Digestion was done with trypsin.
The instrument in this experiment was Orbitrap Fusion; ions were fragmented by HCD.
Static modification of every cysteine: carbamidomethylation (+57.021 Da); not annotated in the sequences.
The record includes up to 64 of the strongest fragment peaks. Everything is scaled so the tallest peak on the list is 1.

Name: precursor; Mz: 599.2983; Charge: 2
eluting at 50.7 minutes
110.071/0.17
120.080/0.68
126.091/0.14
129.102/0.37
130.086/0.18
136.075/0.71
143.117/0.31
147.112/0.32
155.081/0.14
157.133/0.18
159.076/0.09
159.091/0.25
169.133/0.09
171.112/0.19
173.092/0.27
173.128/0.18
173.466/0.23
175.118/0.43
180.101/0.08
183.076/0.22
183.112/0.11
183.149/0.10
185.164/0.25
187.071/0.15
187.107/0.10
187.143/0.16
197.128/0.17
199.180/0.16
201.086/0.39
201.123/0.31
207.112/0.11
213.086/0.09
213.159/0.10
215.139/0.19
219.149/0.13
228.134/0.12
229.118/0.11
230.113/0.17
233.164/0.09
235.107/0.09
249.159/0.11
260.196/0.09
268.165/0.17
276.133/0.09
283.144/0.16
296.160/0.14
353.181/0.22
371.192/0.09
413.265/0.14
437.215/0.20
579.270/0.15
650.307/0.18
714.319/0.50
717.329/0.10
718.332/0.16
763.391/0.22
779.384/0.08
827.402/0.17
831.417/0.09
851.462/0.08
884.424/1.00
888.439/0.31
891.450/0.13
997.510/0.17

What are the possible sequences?
EAIGLNYFDR
Confidence in the match: very high, 99%
Other candidates: none close

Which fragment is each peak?
y1 175.12, y3 437.22, y5 714.32, y6 827.40, y7 884.42, y8 997.51, b2 201.09, b4 371.19, b2-H2O 183.08, b3-H2O 296.16, b4-H2O 353.18, a2 173.09, immonium F 120.08, immonium Y 136.08

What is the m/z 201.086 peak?
m/z 201.086: b2, the first 2 residues (EA), charge 1+.

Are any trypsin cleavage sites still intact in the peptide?
There are none.